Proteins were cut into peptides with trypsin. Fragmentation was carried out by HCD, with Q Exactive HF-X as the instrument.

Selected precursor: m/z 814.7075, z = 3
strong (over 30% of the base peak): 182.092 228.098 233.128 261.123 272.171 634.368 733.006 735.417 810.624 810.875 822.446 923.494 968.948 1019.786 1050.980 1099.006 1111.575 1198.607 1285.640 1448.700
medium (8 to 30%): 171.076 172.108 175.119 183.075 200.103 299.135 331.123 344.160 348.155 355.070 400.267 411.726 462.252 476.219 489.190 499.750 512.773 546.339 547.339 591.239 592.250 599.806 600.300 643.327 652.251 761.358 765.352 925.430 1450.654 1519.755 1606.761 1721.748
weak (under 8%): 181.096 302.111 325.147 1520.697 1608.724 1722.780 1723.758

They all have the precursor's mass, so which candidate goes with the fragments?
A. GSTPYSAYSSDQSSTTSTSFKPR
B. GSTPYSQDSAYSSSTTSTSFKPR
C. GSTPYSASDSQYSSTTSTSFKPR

Option B, GSTPYSQDSAYSSSTTSTSFKPR.

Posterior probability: 99%
Annotation: 175.119 -> y1; 228.098 -> b3-H2O; 233.128 -> PY-CO internal; 261.123 -> PY internal; 272.171 -> y2; 325.147 -> b4-H2O; 331.123 -> SQD internal; 348.155 -> PYS internal; 400.267 -> y3; 411.726 -> y7 2+; 462.252 -> y8 2+; 512.773 -> y9 2+; 547.339 -> y4; 591.239 -> PYSQD internal; 599.806 -> y11 2+; 634.368 -> y5; 643.327 -> y12 2+; 733.006 -> y20 3+; 735.417 -> y6; 822.446 -> y7; 923.494 -> y8; 925.430 -> y17 2+; 968.948 -> y18 2+; 1099.006 -> y20 2+; 1111.575 -> y10; 1198.607 -> y11; 1285.640 -> y12; 1448.700 -> y13; 1519.755 -> y14; 1606.761 -> y15